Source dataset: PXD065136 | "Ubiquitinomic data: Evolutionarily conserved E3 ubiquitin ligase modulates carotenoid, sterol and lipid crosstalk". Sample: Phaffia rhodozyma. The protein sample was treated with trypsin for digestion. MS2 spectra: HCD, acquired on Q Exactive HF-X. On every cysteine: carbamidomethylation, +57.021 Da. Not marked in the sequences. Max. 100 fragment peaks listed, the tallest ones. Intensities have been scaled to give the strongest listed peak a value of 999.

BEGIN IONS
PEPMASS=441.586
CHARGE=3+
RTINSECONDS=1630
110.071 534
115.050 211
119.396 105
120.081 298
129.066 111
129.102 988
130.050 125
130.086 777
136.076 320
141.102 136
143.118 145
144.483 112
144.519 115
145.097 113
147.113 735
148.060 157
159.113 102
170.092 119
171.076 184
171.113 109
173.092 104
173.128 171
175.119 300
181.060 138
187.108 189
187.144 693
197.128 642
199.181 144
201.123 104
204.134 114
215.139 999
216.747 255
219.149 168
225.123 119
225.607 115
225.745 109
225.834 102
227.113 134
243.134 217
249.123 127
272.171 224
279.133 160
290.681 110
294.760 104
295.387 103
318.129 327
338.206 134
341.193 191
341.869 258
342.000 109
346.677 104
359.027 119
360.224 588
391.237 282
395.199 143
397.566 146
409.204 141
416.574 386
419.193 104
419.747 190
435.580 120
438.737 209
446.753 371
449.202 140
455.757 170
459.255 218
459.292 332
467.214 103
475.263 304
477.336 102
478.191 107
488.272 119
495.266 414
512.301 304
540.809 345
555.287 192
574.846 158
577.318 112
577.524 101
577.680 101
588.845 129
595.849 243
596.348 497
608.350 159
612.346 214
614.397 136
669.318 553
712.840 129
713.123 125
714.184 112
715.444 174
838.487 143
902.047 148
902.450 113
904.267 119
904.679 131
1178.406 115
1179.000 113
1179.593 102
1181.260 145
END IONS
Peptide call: ELLEK(gg)HVGGVK
Probability correct: 99%
Modified residues: a diglycine remnant of ubiquitin on K5
Calculated mass: 1321.7354 Da
Intensity explained: 32%
Bond coverage: 6 of 10
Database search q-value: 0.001
Species: Phaffia rhodozyma
Fragment annotation: 110.071 -> immonium H; 129.102 -> y1-18; 130.086 -> y1-17; 147.113 -> y1; 215.139 -> a2; 225.123 -> b2-18; 243.134 -> b2; 338.206 -> b3-18; 360.224 -> y4; 419.747 -> y7(2+); 435.580 -> precursor-18(3+); 459.292 -> y5; 475.263 -> y8-18(2+); 540.809 -> y9(2+); 596.348 -> y6; 838.487 -> y7